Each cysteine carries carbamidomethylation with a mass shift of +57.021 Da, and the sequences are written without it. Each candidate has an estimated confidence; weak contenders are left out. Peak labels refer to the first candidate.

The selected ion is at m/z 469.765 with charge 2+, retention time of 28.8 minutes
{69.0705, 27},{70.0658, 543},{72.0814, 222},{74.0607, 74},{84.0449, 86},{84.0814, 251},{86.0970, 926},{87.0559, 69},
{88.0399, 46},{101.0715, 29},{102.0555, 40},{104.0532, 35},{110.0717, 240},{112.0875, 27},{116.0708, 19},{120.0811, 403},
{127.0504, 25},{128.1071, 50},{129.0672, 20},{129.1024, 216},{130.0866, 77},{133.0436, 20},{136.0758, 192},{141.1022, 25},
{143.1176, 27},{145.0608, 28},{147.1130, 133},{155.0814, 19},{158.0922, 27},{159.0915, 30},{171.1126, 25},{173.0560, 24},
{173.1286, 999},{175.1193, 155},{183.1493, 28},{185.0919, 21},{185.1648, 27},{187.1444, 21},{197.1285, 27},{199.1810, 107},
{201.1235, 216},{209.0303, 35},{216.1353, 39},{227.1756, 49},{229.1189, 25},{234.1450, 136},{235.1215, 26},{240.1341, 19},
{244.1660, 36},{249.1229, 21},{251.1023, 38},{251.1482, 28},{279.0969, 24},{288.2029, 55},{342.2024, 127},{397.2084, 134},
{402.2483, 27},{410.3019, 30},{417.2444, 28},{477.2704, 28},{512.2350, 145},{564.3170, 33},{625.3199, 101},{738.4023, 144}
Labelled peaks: imm. K-NH3 at 84.0814, imm. L/I at 86.0970, imm. D at 88.0399, y1-H2O at 129.1024, y1-NH3 at 130.0866, imm. Y at 136.0758, y1 at 147.1130, a2 at 173.1286, internal IL-CO at 199.1810, b2 at 201.1235, y2-H2O at 216.1353, internal IL at 227.1756, internal ID at 229.1189, y2 at 234.1450, internal YS at 251.1023, internal DY at 279.0969, internal LID at 342.2024, y3 at 397.2084, y7-H2O++ at 417.2444, y4 at 512.2350, y5 at 625.3199, y6 at 738.4023
Putative peptide: SILIDYSK
Chance of being right: 0.99
Alternative assignments: none found
Formula: C43H71N9O14; Calculated mass: 937.5120 Da; Share of listed intensity explained: 60%; Backbone bonds with an ion: 6 of 7; Protein: Glucose-6-phosphate isomerase (M513_06373, A0A085M671); Location: 201-208; Protein's organism: Trichuris suis; Observed mass: 937.515 Da; Termini: one end was not made by the enzyme

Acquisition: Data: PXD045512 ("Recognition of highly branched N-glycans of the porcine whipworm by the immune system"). The sample was taken from Trichuris suis. SDS-PAGE band excised, reduced, alkylated, in-gel trypsin digestion; nano-LC on Acclaim PepMap C18 (25 cm) with acetonitrile/formic acid gradient; Q Exactive HF Orbitrap, positive mode, top-10 HCD data-dependent acquisition. The proteins had been digested by trypsin.